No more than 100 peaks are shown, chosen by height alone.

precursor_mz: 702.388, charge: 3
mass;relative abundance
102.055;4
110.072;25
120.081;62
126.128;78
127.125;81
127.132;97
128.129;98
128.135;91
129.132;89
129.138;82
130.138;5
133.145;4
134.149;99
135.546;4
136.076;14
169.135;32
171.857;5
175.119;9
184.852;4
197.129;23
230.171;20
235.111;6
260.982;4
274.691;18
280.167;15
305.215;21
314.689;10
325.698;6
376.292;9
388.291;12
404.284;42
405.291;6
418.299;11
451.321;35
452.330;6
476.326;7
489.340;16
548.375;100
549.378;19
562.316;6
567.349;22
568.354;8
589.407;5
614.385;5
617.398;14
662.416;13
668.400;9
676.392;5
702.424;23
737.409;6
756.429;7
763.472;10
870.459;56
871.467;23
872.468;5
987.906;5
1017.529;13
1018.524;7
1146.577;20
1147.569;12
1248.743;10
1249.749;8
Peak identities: 548.375 [y2]; 134.149 [tag reporter]; 128.129 [tag reporter]; 127.132 [tag reporter]; 128.135 [tag reporter]; 129.132 [tag reporter]; 129.138 [tag reporter]; 127.125 [tag reporter]; 126.128 [tag reporter]; 120.081 [immonium F]; 870.459 [b5]; 404.284 [b1]; 451.321 [y1]; 169.135 [PV-CO internal]; 197.129 [PV internal]; 871.467 [b5+i]; 567.349 [b2]; 305.215 [tag ion]; 1146.577 [b7]; 549.378 [y2+i]; 274.691 [y2^2]; 136.076 [immonium Y]; 1017.529 [b6]; 662.416 [y3]; 763.472 [y4]; 376.292 [a1]; 668.400 [b3]; 568.354 [b2+i]; 1018.524 [b6+i]; 405.291 [b1+i]; 872.468 [b5+2i]; 130.138 [tag reporter]; 102.055 [immonium E]; 133.145 [tag reporter]
Hits:
- [+304.2071]-VYTSDFEPVTNPK[+304.2071] - secure
Modified residues: a TMTpro tag on the N-terminus and a TMTpro tag on K13; Formula: C84[13C]14H151N17[15N]4O29; Intensity explained: 83%; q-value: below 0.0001; Protein's organism: Mus musculus

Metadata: Sample species: Mus musculus. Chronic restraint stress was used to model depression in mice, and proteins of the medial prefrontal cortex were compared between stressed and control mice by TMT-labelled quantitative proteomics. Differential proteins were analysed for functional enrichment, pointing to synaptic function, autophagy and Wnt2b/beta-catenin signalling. Sample details: material: medial prefrontal cortex. Digestion protease: trypsin. The instrument in this experiment was Orbitrap Fusion Lumos.